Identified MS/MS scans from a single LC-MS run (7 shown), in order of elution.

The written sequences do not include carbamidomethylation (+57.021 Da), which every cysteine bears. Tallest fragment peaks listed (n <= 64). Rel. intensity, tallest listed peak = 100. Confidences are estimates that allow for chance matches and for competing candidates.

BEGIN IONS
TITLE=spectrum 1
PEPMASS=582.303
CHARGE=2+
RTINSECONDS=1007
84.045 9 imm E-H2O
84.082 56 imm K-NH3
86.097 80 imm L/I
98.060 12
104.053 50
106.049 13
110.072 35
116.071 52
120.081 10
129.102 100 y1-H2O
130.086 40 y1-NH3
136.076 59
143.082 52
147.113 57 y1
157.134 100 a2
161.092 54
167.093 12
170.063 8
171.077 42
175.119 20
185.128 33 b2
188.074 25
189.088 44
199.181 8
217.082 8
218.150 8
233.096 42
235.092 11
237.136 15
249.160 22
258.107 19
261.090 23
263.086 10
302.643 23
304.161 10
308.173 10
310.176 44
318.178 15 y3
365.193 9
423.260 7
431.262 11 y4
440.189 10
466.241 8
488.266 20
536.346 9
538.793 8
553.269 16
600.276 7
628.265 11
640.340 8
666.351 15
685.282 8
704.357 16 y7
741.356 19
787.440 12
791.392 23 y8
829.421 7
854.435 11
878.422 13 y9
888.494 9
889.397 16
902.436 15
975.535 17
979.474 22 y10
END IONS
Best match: AITSSGSELGNK
Estimated probability: 90%
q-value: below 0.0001; Order taken from the database: A1-I2, G6-E8, G10-N11

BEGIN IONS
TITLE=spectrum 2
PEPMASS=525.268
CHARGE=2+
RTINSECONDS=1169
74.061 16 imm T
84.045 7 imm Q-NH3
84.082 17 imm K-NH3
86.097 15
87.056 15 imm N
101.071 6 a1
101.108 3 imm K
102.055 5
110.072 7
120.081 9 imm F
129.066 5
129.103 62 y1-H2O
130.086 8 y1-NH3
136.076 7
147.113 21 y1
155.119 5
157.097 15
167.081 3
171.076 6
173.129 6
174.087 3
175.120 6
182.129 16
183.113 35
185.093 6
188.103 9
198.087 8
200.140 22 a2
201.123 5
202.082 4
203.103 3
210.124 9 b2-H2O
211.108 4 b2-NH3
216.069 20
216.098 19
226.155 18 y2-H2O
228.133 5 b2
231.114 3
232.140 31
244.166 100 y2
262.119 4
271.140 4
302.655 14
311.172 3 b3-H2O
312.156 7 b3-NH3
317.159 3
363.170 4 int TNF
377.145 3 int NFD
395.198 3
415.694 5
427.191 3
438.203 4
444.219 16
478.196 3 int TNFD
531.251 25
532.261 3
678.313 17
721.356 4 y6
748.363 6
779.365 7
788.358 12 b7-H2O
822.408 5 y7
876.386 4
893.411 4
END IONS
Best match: QVTTNFDPK
Estimated probability: 98%
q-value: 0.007; Order taken from the database: Q1-V2, T4-D7

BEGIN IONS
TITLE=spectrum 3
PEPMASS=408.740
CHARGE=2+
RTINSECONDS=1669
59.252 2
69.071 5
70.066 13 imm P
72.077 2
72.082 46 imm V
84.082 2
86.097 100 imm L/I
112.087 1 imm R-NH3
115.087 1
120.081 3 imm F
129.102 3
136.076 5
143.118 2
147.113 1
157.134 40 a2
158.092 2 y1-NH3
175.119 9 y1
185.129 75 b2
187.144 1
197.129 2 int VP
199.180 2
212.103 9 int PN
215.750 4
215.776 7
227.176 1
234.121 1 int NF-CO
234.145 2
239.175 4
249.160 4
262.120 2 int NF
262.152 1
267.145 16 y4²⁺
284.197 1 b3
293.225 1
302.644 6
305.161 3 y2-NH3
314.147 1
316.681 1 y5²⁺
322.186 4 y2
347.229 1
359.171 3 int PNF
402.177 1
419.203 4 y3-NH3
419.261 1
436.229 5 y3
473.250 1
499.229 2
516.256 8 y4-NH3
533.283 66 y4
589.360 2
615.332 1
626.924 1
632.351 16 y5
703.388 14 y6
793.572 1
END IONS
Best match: IAVPNFR
Estimated probability: 99%
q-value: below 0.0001; Order taken from the database: none

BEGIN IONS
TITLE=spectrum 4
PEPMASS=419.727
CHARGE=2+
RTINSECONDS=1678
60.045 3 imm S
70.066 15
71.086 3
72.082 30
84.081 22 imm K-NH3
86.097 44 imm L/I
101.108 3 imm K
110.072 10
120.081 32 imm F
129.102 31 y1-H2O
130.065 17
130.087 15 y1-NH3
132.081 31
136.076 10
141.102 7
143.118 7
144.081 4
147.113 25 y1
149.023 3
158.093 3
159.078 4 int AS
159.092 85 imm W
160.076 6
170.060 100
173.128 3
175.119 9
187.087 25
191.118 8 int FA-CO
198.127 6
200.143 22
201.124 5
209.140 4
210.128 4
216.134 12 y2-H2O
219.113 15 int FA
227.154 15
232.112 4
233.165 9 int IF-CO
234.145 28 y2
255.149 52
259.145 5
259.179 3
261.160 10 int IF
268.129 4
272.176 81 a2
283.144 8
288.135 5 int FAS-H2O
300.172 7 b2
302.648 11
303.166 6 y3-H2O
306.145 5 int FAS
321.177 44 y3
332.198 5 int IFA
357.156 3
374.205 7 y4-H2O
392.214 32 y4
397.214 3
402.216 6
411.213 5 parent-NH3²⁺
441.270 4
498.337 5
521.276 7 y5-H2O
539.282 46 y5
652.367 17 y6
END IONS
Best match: WIFASSK
Estimated probability: 99%
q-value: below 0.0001; Order taken from the database: none

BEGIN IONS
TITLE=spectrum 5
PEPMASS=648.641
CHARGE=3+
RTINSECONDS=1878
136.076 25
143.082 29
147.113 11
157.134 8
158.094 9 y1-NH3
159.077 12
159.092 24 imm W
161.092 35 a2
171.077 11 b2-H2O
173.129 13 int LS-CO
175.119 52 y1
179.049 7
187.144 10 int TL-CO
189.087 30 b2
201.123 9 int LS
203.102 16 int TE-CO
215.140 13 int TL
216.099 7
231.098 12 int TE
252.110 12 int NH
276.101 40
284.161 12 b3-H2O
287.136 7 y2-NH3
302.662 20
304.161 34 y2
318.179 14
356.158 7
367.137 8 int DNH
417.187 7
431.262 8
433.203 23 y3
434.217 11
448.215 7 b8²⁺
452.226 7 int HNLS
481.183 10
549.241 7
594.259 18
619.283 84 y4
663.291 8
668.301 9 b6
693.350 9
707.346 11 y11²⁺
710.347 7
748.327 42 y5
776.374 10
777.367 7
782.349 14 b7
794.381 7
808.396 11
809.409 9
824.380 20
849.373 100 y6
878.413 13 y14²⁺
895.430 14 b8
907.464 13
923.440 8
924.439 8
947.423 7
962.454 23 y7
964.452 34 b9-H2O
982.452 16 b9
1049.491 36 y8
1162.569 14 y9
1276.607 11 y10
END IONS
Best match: STLDNHNLSITEWEER
Estimated probability: 99%
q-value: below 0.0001; Order taken from the database: S1-T2, L3-N5

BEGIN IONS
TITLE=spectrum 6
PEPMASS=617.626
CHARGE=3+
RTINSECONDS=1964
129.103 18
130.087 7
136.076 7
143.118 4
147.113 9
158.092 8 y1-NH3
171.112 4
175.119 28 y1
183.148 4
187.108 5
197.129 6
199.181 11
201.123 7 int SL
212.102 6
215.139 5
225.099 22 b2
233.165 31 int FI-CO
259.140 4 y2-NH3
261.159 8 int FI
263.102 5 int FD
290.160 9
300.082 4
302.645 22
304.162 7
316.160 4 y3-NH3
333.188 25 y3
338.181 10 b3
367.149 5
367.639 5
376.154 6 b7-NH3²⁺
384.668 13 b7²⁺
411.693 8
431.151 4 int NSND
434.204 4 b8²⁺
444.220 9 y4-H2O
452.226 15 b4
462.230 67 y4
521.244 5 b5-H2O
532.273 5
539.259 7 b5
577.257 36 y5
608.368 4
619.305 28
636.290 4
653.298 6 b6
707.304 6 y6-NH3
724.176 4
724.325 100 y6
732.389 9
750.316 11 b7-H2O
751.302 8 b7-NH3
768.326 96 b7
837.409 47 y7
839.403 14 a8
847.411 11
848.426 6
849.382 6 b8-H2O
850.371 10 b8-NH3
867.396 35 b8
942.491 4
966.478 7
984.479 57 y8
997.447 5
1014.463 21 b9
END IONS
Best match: HSLNSNDVFIFDEGTR
Estimated probability: 99%
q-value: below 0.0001; Order taken from the database: H1-S2, G14-T15

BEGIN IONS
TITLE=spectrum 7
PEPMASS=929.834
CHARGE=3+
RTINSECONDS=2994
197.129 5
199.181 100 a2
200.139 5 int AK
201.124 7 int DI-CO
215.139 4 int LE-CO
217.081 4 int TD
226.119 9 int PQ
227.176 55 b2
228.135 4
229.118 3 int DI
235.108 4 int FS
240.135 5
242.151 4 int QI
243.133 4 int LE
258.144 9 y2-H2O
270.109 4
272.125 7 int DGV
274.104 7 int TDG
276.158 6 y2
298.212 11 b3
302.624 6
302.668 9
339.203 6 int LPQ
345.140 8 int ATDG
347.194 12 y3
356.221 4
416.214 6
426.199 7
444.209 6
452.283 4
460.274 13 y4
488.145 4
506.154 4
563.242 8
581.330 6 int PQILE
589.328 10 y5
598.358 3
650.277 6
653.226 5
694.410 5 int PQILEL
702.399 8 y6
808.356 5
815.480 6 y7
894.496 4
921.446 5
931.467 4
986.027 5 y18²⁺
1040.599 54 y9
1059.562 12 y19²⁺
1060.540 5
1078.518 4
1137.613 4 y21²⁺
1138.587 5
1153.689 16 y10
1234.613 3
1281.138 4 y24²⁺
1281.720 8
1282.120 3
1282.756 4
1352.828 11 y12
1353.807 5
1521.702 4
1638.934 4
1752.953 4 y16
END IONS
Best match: LIATDGVFSMDGDIAKLPQILELAEK
Estimated probability: 99%
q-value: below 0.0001; Order taken from the database: T4-D5, G6-V7, S9-M10, D11-I14, A15-K16, P18-Q19, E25-K26

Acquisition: Sample from Echinococcus multilocularis. Vesicle tissue lysed in 8 M urea, reduced, alkylated, short SDS-PAGE, lane cut into five slices, in-gel trypsin digestion; nanoLC C18 40-min gradient on Q Exactive, data-dependent top-10 label-free acquisition. Recorded for this sample: material: metacestode vesicle tissue; method: nanoLC C18, Q Exactive, data-dependent label-free. Protease used: trypsin. The spectra were recorded with HCD fragmentation.